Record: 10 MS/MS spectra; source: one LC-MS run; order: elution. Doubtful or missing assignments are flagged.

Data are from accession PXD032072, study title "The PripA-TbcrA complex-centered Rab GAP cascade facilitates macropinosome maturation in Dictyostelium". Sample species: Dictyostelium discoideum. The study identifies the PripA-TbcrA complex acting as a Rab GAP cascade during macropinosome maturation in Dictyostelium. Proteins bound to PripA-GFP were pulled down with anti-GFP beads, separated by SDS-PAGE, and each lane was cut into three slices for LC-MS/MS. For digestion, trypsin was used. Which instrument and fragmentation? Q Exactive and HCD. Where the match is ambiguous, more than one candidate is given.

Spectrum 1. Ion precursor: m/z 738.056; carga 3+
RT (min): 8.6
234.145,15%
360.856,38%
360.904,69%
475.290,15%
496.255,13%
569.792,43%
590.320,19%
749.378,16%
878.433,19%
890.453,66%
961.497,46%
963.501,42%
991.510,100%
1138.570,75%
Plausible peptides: {"SFNRPFLEFIASNVDLQSK": 0.90}
Interpreted peaks:
234.15  y2
475.29  y4
496.26  b8^2
569.79  b9^2
590.32  y5
749.38  b6
890.45  y8
961.50  y9
991.51  b8
1138.57  b9

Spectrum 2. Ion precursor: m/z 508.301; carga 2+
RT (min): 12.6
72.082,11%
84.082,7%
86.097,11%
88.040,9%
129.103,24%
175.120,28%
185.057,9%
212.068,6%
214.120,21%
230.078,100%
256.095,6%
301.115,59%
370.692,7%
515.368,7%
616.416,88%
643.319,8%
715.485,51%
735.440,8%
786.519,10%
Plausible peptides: {"DNAVTVIKR": 0.99}
Interpreted peaks:
72.08  imm V
84.08  imm K-NH3
86.10  imm L/I
88.04  a1
175.12  y1
212.07  b2-H2O
230.08  b2
301.12  b3
515.37  y4
616.42  y5
715.49  y6
786.52  y7

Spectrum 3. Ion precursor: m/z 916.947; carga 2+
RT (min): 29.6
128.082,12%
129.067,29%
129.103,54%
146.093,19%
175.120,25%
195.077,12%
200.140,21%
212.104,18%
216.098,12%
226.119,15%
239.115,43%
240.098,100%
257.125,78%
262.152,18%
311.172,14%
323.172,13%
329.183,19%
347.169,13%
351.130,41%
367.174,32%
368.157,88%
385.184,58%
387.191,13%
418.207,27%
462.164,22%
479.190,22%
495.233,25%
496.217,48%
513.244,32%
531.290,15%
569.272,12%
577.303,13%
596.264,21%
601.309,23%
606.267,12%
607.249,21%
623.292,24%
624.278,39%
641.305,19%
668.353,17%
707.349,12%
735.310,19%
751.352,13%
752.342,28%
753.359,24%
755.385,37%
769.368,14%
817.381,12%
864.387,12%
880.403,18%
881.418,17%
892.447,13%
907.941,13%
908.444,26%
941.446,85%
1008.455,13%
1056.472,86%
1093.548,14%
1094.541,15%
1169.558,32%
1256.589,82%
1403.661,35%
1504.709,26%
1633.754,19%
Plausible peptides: {"AKETFSIDGESHLAGDR": 0.99}
Interpreted peaks:
175.12  y1
200.14  b2
311.17  b3-H2O
329.18  b3
347.17  y3
418.21  y4
531.29  y5
577.30  b5
668.35  y6
755.39  y7
817.38  y15^2
881.42  y16^2
892.45  b8
907.94  p-H2O^2
908.44  p-H2O^2 isotope
941.45  y9
1056.47  y10
1169.56  y11
1256.59  y12
1403.66  y13
1504.71  y14
1633.75  y15

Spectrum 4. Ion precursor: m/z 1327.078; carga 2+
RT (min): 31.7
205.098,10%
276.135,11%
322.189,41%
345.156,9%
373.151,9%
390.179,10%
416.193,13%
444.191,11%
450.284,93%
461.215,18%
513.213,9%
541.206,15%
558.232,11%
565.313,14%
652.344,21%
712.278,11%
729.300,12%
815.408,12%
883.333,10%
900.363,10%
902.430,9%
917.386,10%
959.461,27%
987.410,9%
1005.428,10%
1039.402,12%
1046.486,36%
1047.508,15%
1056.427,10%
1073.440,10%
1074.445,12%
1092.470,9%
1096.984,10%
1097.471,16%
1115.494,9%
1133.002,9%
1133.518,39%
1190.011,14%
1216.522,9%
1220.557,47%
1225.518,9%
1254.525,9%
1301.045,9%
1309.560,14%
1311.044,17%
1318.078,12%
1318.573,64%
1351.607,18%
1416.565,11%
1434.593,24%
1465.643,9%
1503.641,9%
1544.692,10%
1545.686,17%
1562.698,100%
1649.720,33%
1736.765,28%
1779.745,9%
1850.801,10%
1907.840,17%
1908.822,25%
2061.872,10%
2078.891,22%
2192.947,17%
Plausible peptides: {"FGANANGNGNSSPNMSSSGSYSDFRK": 0.99}
Interpreted peaks:
205.10  b2
276.14  b3
373.15  b4-NH3
390.18  b4
444.19  b5-NH3
450.28  y3
461.22  b5
558.23  b6-NH3
565.31  y4
652.34  y5
729.30  b8-NH3
815.41  y6
900.36  b10-NH3
902.43  y7
917.39  b10
959.46  y8
1046.49  y9
1073.44  b12-H2O
1074.45  b12-H2O isotope
1133.52  y10
1216.52  y24-NH3^2
1220.56  y11
1318.08  p-H2O^2
1318.57  p-NH3^2
1351.61  y12
1416.57  b15-NH3
1465.64  y13
1544.69  y14-H2O
1545.69  y14-NH3
1562.70  y14
1649.72  y15
1736.77  y16
1850.80  y17
1907.84  y18
2061.87  y20-NH3
2078.89  y20
2192.95  y21

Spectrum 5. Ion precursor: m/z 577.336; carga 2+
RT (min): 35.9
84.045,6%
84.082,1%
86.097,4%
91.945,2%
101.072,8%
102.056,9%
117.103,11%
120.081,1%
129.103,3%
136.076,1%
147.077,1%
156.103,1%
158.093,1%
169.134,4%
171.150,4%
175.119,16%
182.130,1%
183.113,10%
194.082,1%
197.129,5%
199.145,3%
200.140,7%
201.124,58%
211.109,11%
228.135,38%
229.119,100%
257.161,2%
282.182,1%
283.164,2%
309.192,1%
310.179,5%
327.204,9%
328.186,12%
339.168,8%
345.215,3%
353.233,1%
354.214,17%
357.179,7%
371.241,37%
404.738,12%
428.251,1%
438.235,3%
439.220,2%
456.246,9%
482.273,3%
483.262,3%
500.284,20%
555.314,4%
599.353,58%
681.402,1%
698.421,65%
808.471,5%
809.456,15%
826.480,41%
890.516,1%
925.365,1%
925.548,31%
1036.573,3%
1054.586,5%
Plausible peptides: {"VEVQVVEPVR": 0.99}
Interpreted peaks:
84.05  imm E-H2O
101.07  imm Q
102.06  imm E
158.09  y1-NH3
169.13  internal PV-CO
171.15  internal VV-CO
175.12  y1
197.13  internal PV
199.15  internal VV
200.14  internal VQ-CO
201.12  a2
211.11  b2-H2O
228.14  internal VQ
229.12  b2
257.16  y2-NH3
310.18  b3-H2O
327.20  internal VQV
328.19  b3
339.17  internal EVQ-H2O
353.23  y3-H2O
354.21  y3-NH3
357.18  internal EVQ
371.24  y3
404.74  y7-H2O^2
428.25  a4
438.24  b4-H2O
439.22  b4-NH3
456.25  b4
482.27  y4-H2O
483.26  y4-NH3
500.28  y4
555.31  b5
599.35  y5
681.40  y6-NH3
698.42  y6
808.47  y7-H2O
809.46  y7-NH3
826.48  y7
925.55  y8
1036.57  y9-H2O
1054.59  y9

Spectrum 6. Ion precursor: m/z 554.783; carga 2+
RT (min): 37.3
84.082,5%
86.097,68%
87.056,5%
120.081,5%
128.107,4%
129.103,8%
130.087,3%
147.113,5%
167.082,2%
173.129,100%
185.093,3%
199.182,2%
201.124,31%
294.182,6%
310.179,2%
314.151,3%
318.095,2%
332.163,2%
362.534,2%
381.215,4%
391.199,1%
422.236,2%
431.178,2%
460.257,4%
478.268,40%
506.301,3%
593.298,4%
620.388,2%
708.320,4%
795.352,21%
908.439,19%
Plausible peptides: {"SIISDDPSFK": 0.99}
Interpreted peaks:
84.08  imm K-NH3
86.10  imm L/I
120.08  imm F
129.10  y1-H2O
130.09  y1-NH3
147.11  y1
167.08  internal PS-H2O
173.13  a2
185.09  internal PS
201.12  b2
294.18  y2
314.15  internal PSF-H2O
318.10  internal SDD
332.16  internal PSF
381.22  y3
431.18  internal ISDD
460.26  y4-H2O
478.27  y4
593.30  y5
708.32  y6
795.35  y7
908.44  y8

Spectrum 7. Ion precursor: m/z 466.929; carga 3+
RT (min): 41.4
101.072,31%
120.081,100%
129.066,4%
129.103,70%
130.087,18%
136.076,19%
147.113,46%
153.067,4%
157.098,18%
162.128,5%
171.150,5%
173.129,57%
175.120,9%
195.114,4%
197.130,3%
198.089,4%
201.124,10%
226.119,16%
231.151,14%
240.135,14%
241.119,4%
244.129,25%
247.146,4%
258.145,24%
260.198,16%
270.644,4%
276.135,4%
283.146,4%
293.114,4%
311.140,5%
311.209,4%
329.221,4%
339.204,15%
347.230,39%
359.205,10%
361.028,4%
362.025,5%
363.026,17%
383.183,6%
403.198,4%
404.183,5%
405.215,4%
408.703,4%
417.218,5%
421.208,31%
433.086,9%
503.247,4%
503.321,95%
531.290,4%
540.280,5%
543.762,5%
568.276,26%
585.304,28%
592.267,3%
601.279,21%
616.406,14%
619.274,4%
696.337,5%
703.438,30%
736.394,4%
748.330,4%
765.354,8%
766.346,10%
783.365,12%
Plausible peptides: {"KEYFQSLGVSIK": 0.99}
Interpreted peaks:
101.07  imm Q
120.08  imm F
129.10  y1-H2O
130.09  y1-NH3
136.08  imm Y
147.11  y1
157.10  internal GV
173.13  internal SL-CO
201.12  internal SL
226.12  internal GVS-H2O
240.14  b2-H2O
241.12  b2-NH3
244.13  internal GVS
258.15  b2
260.20  y2
276.14  internal FQ
283.15  internal YF-CO
293.11  internal EY
311.14  internal YF
329.22  y3-H2O
347.23  y3
383.18  b6-H2O^2
403.20  b3-H2O
404.18  b3-NH3
421.21  b3
503.32  y5
540.28  a4
568.28  b4
616.41  y6
696.34  b5
703.44  y7
765.35  b6-H2O
766.35  b6-NH3
783.37  b6

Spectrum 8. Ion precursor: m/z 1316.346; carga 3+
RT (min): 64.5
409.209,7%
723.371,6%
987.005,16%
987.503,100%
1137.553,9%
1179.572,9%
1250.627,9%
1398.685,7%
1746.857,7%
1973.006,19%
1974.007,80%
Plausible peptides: {"DIEVPASVLSTVSSLTSSVTNPLYM(ox)NPQSIPNVSQQK": 0.55, "anything else": 0.45}
Interpreted peaks:
987.50  y17^2
1974.01  b20

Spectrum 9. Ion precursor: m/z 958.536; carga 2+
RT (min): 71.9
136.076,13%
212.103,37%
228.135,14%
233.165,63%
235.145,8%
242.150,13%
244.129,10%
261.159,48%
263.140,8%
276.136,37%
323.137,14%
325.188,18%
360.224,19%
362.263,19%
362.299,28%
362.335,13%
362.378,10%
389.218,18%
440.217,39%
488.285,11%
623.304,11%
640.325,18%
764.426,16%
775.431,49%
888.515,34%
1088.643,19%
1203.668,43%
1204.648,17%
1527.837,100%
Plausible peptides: {"IFQPNLDSLISSIQVNK": 0.99}
Interpreted peaks:
212.10  internal PN
228.14  internal NL
233.17  a2
242.15  internal IQ
244.13  y2-NH3
261.16  b2
276.14  internal FQ
325.19  internal PNL
360.22  y3
389.22  b3
440.22  internal PNLD
488.29  y4
764.43  y14^2
775.43  y7
888.52  y8
1088.64  y10
1203.67  y11
1527.84  y14

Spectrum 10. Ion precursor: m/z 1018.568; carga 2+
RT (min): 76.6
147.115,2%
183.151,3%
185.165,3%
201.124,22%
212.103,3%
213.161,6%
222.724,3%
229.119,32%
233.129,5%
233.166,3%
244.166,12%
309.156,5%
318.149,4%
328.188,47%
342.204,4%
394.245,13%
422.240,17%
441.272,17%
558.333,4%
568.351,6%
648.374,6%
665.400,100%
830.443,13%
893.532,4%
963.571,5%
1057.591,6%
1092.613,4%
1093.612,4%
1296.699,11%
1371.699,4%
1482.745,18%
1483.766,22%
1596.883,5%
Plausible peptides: {"DLVLLGEGFEANLPPNLPK": 0.99}
Interpreted peaks:
147.12  y1
185.17  internal LV-CO
201.12  a2
212.10  internal PN
213.16  internal LV
229.12  b2
244.17  y2
309.16  internal PPN
328.19  b3
422.24  internal NLPP
441.27  b4
568.35  y5
648.37  y6-NH3
665.40  y6
963.57  y9
1092.61  y10
1093.61  y10 isotope
1296.70  y12
1371.70  b13
1482.75  y14